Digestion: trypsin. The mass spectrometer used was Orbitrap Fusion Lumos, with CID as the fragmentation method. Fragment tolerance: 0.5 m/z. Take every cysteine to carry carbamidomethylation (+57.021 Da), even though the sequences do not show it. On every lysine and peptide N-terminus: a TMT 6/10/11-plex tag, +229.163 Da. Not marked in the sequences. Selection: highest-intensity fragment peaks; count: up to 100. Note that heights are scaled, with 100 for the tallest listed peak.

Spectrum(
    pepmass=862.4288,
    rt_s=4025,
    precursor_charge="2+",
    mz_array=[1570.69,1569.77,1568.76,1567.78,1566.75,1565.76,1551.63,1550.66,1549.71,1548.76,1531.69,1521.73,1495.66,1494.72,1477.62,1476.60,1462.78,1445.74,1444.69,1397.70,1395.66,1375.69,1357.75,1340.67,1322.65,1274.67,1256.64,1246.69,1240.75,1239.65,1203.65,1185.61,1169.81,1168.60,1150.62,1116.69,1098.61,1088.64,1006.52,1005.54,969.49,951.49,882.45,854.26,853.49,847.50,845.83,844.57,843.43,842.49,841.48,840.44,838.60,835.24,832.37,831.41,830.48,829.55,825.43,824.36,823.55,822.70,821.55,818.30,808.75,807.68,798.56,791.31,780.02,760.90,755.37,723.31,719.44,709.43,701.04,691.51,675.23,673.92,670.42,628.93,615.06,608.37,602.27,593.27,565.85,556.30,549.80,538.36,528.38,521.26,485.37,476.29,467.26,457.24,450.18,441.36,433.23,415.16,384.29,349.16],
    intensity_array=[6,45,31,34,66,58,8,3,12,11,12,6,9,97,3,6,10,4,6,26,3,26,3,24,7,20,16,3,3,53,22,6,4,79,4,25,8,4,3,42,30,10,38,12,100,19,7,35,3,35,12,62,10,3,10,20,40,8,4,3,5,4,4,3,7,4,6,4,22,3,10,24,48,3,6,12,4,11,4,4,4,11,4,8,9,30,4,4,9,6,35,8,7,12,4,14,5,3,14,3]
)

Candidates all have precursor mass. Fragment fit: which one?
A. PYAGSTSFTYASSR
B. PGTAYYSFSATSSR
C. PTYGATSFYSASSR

Which one? B, PGTAYYSFSATSSR.

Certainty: very strong, 99%
Explained peaks:
- y3, 349.16
- y4, 450.18
- y5, 521.26
- y6, 608.37
- y7, 755.37
- y8, 842.49
- y9, 1005.54
- y10, 1168.60
- y11, 1239.65
- y12, 1340.67
- y13, 1397.70
- b2, 384.29
- b3, 485.37
- b4, 556.30
- b5, 719.44
- b6, 882.45
- b7, 969.49
- b8, 1116.69
- b9, 1203.65
- b10, 1274.67
- b11, 1375.69
- b12, 1462.78
- b13, 1549.71
- y4-NH3, 433.23
- y8-NH3, 825.43
- y10-H2O, 1150.62
- y12-H2O, 1322.65
- b3-H2O, 467.26
- b4-H2O, 538.36
- b7-H2O, 951.49
- b8-H2O, 1098.61
- b9-H2O, 1185.61
- b10-H2O, 1256.64
- b11-H2O, 1357.75
- b12-H2O, 1444.69
- a3, 457.24
- a4, 528.38
- a5, 691.51
- a8, 1088.64
- a10, 1246.69
- precursor-H2O²⁺, 853.49
- y8 isotope, 843.43
- y9 isotope, 1006.52
- y11 isotope, 1240.75
- b12-H2O isotope, 1445.74
- b13 isotope, 1550.66